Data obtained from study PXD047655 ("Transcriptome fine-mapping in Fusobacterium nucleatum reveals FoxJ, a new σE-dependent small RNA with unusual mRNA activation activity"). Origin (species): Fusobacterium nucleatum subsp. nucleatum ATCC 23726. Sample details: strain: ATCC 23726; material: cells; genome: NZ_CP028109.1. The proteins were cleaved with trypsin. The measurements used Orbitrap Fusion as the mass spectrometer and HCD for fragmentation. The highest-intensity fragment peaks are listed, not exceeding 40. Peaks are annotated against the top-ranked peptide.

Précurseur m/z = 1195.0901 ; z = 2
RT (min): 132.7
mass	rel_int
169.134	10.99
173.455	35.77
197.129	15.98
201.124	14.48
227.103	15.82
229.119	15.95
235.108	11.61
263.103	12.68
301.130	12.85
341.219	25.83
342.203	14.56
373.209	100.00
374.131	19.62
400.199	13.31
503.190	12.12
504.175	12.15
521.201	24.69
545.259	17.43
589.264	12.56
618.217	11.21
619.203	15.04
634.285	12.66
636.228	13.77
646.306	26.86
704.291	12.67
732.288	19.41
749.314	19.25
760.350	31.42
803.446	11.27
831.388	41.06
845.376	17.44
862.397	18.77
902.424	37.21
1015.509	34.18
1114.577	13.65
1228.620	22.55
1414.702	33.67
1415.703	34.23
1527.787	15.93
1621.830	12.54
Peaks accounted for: 201.124 DL-CO internal | 227.103 PE internal | 229.119 DL internal | 235.108 FD-CO internal | 263.103 FD internal | 301.130 WN internal | 342.203 DLL internal | 373.209 y3 | 374.131 b4 | 400.199 WNV internal | 503.190 b5-H2O | 504.175 b5-NH3 | 521.201 b5 | 545.259 y5 | 618.217 b6-H2O | 619.203 b6-NH3 | 636.228 b6 | 646.306 y6 | 732.288 b7-NH3 | 749.314 b7 | 760.350 y7 | 831.388 y8 | 845.376 b8-NH3 | 862.397 b8 | 902.424 y9 | 1015.509 y10 | 1114.577 y11 | 1228.620 y12 | 1414.702 y13 | 1415.703 y13 isotope | 1527.787 y14
Leading candidate: DSGNFDLLIWNVLAANTGDPEK
Reliability: very high, 99%
Other candidates: -
Theoretical neutral mass: 2388.1598 Da
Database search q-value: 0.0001
Source protein: ABC transporter, substrate-binding protein, family 5 (HMPREF0397_1636, D5REK1)
Location: 413-434